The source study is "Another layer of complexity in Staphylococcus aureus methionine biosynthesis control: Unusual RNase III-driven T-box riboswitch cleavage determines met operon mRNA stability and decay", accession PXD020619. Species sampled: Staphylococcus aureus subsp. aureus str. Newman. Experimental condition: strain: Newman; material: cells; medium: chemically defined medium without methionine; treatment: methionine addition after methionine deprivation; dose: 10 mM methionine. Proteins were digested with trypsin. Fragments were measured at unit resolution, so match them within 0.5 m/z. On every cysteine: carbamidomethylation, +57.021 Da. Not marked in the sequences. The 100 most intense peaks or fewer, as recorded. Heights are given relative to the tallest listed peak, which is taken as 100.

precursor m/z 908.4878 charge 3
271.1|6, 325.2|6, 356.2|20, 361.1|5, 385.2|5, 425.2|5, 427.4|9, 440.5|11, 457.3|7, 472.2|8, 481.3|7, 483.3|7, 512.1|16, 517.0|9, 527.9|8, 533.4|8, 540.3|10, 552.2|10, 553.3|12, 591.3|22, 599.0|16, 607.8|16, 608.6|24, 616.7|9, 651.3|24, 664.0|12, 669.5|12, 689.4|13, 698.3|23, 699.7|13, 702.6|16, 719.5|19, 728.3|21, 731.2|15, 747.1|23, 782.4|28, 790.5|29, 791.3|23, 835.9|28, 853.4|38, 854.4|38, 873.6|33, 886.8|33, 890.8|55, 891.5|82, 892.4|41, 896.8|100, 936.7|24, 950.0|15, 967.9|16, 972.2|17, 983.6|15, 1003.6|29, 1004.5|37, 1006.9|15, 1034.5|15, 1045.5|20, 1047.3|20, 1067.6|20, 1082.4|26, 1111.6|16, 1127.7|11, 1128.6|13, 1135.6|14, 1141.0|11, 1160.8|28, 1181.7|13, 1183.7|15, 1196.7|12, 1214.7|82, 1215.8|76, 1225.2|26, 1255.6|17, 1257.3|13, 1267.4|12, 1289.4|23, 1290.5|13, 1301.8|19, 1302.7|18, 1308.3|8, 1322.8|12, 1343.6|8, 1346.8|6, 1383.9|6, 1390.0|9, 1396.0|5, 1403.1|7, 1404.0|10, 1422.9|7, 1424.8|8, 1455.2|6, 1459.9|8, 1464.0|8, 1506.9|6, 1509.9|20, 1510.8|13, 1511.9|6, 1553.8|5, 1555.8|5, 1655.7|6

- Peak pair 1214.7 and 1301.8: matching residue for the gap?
  A residue mass of 87.0, that of serine (S), matches the observed gap of 87.1.

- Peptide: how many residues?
  Its length is 24 residues.

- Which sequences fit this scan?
  GKQILELAPEELTSPLLTAQWEEK (confidence 99%)

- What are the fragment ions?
  y4 591.3, y5 719.5, y6 790.5, y7 891.5, y8 1004.5, y10 1214.7, y11 1301.8, b6 669.5, b7 782.4, b8 853.4, b13 1422.9, b14 1509.9, b18^2+ 967.9, b23^2+ 1289.4, b4 or b8^2+ 427.4, b5 or b10^2+ 540.3, b6-H2O or y11^2+ 651.3, y10-H2O or y21-H2O^2+ 1196.7, y7 M+1 892.4, y10 M+1 1215.8, y11 M+1 1302.7, b14 M+1 1510.8